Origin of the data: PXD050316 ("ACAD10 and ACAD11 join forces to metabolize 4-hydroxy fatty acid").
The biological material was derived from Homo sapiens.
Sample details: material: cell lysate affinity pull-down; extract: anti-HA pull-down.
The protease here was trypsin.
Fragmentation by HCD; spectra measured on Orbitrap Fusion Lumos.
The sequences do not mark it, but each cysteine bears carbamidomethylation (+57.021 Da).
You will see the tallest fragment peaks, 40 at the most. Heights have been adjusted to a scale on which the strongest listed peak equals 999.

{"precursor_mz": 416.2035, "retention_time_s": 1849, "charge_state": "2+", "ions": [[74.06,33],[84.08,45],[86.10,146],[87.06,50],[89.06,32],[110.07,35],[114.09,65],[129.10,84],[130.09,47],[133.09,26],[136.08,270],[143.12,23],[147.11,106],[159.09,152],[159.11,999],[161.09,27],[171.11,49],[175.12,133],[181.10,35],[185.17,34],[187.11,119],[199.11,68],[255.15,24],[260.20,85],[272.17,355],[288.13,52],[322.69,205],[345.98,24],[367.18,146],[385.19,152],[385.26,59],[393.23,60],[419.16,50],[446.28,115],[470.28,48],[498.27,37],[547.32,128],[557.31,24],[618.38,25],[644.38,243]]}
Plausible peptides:
1. [Gln->pyro-Glu]-QGDYIPR [90%]
PTMs: cyclisation to pyroglutamate on the N-terminus | Molecular formula: C37H54N10O12 | Monoisotopic mass: 830.3923 Da | Backbone bonds with an ion: 3 of 6 | From protein: Acyl-CoA dehydrogenase family member 10 (ACAD10, Q6JQN1) | Position in protein: 414-420 | Taxon: Homo sapiens
Peak labels: Imm-L/I (86.10); Imm-Y (136.08); y(1) (175.12); y(2)-NH3 (255.15); y(2) (272.17); y(3) (385.26)